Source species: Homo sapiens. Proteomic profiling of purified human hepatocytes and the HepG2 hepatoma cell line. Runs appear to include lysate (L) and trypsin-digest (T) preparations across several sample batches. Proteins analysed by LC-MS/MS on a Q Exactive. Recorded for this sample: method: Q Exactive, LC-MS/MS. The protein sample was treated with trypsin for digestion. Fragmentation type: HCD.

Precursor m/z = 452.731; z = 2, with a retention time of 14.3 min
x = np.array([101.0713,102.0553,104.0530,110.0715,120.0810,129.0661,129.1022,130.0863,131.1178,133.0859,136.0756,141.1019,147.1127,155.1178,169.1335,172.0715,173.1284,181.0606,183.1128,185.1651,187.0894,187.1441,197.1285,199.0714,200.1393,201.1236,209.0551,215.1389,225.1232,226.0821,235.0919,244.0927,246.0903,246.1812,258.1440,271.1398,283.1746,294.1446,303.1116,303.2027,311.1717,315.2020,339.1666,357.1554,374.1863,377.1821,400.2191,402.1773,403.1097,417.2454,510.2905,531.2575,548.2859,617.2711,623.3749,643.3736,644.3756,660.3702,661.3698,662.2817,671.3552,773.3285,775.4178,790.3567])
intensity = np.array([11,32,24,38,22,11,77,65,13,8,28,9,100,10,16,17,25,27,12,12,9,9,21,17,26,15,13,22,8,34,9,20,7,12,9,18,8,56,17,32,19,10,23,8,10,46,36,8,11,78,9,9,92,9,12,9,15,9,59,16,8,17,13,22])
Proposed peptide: ENLMNGVK
Probability: 99%
PTMs: none
Chemical formula: C37H65N11O13S
Calculated monoisotopic mass: 903.4484 Da
Intensity explained: 53%
Cleavages seen: 7 of 7
Protein match: Sulfotransferase 1E1 (SULT1E1, P49888)
Taxon: Homo sapiens
Observed mass: 903.447 Da
Residues the ladder does not order: none
Explained peaks:
mz,ion
102.06,a1
104.05,Imm-M
129.10,y1-H2O
130.09,y1-NH3
147.11,y1
172.07,int(NG)
226.08,b2-H2O
244.09,b2
246.09,int(MN)
246.18,y2
271.14,int(NGV)
303.11,int(MNG)
303.20,y3
339.17,b3-H2O
400.22,y4-NH3
402.18,int(MNGV)
417.25,y4
531.26,y5-NH3
548.29,y5
661.37,y6
775.42,y7